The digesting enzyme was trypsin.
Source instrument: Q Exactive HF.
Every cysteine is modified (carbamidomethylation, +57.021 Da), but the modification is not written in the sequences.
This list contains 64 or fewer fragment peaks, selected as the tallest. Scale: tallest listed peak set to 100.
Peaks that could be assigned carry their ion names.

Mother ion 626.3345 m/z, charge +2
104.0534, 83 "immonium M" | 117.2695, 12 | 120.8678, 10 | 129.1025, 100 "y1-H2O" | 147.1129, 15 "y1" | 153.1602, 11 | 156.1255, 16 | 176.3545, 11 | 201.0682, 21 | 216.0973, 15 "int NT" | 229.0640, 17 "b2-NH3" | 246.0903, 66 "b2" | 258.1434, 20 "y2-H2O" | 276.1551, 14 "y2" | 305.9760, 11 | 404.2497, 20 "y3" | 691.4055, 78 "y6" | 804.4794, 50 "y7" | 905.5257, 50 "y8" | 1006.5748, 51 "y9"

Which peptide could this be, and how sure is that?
{"MNTTLSSLKEK": "99%"}